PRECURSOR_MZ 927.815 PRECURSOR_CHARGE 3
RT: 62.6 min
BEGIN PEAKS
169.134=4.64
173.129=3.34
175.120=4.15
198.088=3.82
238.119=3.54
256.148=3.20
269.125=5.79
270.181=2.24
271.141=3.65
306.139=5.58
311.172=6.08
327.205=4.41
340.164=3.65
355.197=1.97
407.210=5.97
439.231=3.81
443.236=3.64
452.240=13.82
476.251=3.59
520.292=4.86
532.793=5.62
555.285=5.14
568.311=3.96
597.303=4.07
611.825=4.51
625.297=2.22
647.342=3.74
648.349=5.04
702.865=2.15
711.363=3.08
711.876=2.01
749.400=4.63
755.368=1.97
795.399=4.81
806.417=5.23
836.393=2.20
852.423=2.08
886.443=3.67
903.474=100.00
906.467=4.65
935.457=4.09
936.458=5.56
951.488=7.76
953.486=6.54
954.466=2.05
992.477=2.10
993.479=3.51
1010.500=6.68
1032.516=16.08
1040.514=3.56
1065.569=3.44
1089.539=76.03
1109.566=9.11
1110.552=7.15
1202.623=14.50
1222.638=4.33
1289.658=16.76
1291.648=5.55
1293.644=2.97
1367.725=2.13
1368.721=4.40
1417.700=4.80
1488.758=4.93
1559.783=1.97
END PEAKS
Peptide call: GTPVNQGEAVGVIAAQSIGEPGTQLTMR
Estimated confidence: high, 99%
Molecular formula: C117H197N35O41S
Protein's organism: Brucella abortus
Peaks accounted for: 175.120 is y1+ | 407.210 is y3+ | 520.292 is y4+ | 648.349 is y5+ | 749.400 is y6+ | 806.417 is y7+ | 903.474 is y8+ | 452.240 is y8++ | 1032.516 is y9+ | 1089.539 is y10+ | 1202.623 is y11+ | 1289.658 is y12+ | 1417.700 is y13+ | 1488.758 is y14+ | 1559.783 is y15+ | 355.197 is b4+ | 597.303 is b6+ | 953.486 is b10+ | 1010.500 is b11+ | 1109.566 is b12+ | 1222.638 is b13+ | 886.443 is y8-NH3+ | 443.236 is y8-H2O++ | 906.467 is y18-NH3++ | 238.119 is b3-H2O+ | 836.393 is b9-H2O+ | 935.457 is b10-H2O+ | 936.458 is b10-NH3+ | 992.477 is b11-H2O+ | 993.479 is b11-NH3+ | 327.205 is a4+ | 270.181 is int. GVI | 271.141 is int. AAQ | 311.172 is int. PVN | 439.231 is int. PVNQ | 625.297 is int. PVNQGE

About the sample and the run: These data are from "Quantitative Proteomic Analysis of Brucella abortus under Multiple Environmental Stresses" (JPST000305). Biological source: Brucella abortus. Conditions of this sample: strain: 104-M; material: cells. Peptides were generated by digestion with trypsin. The instrument in this experiment was Q Exactive.